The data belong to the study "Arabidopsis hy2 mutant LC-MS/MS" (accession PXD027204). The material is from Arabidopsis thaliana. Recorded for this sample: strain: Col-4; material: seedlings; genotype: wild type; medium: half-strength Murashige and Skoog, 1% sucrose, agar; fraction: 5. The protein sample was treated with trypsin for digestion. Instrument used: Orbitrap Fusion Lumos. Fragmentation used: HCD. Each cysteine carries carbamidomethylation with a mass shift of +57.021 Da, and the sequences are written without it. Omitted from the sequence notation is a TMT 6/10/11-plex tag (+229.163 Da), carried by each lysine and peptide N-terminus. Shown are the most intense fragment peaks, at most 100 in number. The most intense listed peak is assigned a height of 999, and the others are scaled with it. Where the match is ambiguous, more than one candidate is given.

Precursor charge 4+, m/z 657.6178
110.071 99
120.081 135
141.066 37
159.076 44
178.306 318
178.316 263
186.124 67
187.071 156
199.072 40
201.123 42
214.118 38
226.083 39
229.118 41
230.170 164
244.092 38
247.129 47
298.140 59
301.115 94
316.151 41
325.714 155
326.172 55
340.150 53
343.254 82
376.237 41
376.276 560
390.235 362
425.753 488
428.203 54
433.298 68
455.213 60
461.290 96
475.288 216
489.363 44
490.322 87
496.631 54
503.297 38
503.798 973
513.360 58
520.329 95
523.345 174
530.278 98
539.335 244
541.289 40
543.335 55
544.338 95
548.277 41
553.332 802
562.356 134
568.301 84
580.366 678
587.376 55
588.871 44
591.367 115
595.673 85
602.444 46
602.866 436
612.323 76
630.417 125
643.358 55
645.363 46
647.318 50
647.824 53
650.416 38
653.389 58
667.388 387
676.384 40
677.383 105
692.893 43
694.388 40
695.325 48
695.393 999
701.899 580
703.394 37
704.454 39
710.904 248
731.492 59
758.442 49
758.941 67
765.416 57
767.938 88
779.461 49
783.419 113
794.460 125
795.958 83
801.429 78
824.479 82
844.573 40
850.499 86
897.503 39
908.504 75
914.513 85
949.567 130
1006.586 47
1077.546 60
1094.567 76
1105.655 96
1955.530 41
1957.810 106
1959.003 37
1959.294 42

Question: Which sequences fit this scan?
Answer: ILGHEAVGVVESIGENVDGFK
ID confidence: 0.99

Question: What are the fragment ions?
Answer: 110.071 -> H immonium, 120.081 -> F immonium, 159.076 -> internal GE-CO, 186.124 -> internal NV-CO, 187.071 -> internal GE, 201.123 -> internal SI, 214.118 -> internal NV, 226.083 -> internal EN-H2O, 229.118 -> internal VE, 230.170 -> intact tag, 244.092 -> internal EN, 298.140 -> internal VES-H2O, 301.115 -> internal GEN, 316.151 -> internal VES, 325.714 -> b4++, 343.254 -> b1+, 376.276 -> y1+, 390.235 -> b5++, 425.753 -> b6++, 475.288 -> b7++, 503.798 -> b8++, 513.360 -> b3+, 523.345 -> y2+, 553.332 -> b9++, 562.356 -> y3-H2O+, 580.366 -> y3+, 602.866 -> b10++, 650.416 -> b4+, 667.388 -> b11++, 677.383 -> y4-H2O+, 695.393 -> y4+, 701.899 -> b12-H2O++, 710.904 -> b12++, 758.442 -> b13-H2O++, 758.941 -> b13-H2O++ isotope, 779.461 -> b5+, 794.460 -> y5+, 795.958 -> b14++, 850.499 -> b6+, 908.504 -> y6+, 949.567 -> b7+, 1006.586 -> b8+, 1077.546 -> y8-NH3+, 1094.567 -> y8+, 1105.655 -> b9+

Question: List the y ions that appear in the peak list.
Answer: y1, y2, y3, y4, y5, y6 and y8.